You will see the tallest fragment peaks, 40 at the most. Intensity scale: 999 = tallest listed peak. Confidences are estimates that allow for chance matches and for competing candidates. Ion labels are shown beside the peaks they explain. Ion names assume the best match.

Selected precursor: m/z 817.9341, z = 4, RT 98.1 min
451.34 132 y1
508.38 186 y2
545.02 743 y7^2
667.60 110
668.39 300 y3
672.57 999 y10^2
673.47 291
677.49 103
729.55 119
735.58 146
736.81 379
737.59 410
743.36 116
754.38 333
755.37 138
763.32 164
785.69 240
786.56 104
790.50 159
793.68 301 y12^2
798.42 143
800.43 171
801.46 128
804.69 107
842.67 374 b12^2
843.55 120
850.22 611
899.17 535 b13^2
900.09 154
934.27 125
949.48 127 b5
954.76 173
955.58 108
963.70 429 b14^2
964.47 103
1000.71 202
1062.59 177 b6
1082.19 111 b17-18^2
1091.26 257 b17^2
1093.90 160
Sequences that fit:
- (tmtpro)-SWEEIIGNTDYAIEPGTPPLLC(cam)GK(tmtpro) - 0.90
Intensity explained: 48%
Protein's organism: Homo sapiens
Observed mass: 3267.707 Da
Order not shown by the fragments: S1-I5, G7-A12, P15-T17, P18-L21

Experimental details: Sample from Homo sapiens. Conditions of this sample: material: retina (macular punch inferior to fovea); mixed in multiplex: post-mortem interval 12 h and 18 h, 7 donors; fraction: high pH fraction 29% acetonitrile. Digest: trypsin. The measurements used Orbitrap Eclipse as the mass spectrometer and CID for fragmentation. Expect fragment mass errors of up to 0.5 m/z.